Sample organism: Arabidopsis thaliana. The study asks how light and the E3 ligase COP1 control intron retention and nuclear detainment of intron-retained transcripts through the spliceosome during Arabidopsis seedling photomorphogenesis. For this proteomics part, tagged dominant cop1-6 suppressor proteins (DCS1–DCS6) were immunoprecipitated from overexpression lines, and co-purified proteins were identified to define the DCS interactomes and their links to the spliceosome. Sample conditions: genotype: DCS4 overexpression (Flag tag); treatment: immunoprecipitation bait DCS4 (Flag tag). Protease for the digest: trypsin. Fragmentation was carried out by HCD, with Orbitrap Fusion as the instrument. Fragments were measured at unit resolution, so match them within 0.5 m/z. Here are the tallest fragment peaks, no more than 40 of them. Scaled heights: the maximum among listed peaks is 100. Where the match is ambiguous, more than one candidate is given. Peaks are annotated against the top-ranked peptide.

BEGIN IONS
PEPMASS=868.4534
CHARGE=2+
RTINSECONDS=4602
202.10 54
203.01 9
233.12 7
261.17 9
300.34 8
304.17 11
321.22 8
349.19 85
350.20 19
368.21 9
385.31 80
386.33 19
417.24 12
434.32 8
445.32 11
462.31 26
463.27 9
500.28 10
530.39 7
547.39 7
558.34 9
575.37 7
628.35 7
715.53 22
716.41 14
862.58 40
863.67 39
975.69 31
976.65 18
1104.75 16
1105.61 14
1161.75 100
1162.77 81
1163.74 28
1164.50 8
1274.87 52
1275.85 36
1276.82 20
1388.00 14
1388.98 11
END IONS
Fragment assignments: [(385.31, "y3 +PLR"), (500.28, "y4 +D"), (628.35, "y5 +Q"), (715.53, "y6 +S"), (862.58, "y7 +F"), (975.69, "y8 +I"), (1104.75, "y9 +E"), (1161.75, "y10 +G"), (1274.87, "y11 +L"), (1388.00, "y12 +L"), (202.10, "b2 +SN"), (349.19, "b3 +F"), (462.31, "b4 +L"), (575.37, "b5 +L"), (445.32, "b4-NH3"), (558.34, "b5-NH3"), (321.22, "a3"), (434.32, "a4"), (547.39, "a5"), (350.20, "b3 isotope"), (386.33, "y3 isotope"), (463.27, "b4 isotope"), (976.65, "y8 isotope"), (1162.77, "y10 isotope"), (1275.85, "y11 isotope"), (1388.98, "y12 isotope")]
Match: SNFLLGEIFSQDPLR
Match probability: 99%
Precursor error: -1.1 ppm
Backbone bonds with an ion: 11 of 14
Observed mass: 1734.892 Da
Specificity: one end was not made by the enzyme